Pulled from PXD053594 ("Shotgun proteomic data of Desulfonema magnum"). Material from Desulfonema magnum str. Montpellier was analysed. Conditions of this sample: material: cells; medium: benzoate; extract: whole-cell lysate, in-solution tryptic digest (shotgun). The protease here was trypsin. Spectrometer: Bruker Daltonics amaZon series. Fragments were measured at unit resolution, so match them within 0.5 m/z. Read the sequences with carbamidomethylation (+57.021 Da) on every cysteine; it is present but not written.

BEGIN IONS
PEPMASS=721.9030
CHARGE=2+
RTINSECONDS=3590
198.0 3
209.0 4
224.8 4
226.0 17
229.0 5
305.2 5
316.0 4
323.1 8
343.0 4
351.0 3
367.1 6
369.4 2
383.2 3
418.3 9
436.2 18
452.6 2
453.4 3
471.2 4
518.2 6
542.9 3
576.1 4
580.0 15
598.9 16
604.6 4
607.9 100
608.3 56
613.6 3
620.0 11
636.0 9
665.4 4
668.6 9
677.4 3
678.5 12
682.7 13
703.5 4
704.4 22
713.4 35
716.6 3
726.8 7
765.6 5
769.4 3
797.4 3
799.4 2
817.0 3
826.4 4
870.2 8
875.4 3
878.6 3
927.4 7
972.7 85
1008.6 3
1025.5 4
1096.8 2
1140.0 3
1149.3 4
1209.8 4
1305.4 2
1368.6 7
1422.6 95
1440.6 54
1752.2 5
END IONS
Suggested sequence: LDNKPGSLAEIASK
Assignment confidence: very high, 99%
Other possibilities: none
Modified residues: none
Calculated monoisotopic mass: 1441.7777 Da
Share of listed intensity explained: 33%
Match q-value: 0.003
Protein match: Amino acid-binding ACT domain protein (dnm_036570, A0A975BMB4)
Taxon: Desulfonema magnum
Matched peaks: 305.2 y3 | 418.3 y4 | 875.4 y9 | 972.7 y10 | 607.9 y12++ | 665.4 y13++ | 229.0 b2 | 471.2 b4 | 1025.5 b10 | 1209.8 b12 | 598.9 y12-H2O++ | 453.4 b4-H2O | 878.6 b9-H2O | 1008.6 b10-NH3 | 797.4 a8